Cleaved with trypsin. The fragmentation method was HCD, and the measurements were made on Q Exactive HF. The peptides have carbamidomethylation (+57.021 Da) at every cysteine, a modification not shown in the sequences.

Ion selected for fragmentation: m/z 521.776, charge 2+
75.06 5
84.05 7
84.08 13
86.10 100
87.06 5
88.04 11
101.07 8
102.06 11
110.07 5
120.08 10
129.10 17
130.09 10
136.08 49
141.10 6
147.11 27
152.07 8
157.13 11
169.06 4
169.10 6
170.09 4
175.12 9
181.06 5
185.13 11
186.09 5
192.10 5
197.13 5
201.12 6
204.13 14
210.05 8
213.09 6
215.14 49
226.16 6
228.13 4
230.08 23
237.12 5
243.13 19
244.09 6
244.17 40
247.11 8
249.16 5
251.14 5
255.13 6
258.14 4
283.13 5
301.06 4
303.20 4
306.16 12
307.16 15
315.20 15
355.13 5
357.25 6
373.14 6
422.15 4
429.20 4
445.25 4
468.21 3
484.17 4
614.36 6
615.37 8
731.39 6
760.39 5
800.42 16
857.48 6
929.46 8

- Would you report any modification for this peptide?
  No, none.

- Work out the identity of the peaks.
  147.11 → y1
244.17 → y2
315.20 → y3
800.42 → y7
929.46 → y8
243.13 → b2
129.10 → y1-H2O
130.09 → y1-NH3
226.16 → y2-H2O
215.14 → a2
355.13 → internal EEN-H2O
373.14 → internal EEN
84.05 → imm. E-H2O
84.08 → imm. K-NH3
86.10 → imm. L/I
87.06 → imm. N
102.06 → imm. E

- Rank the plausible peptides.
  LEEENLAPK
ID confidence: 99%

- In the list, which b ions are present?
  b2.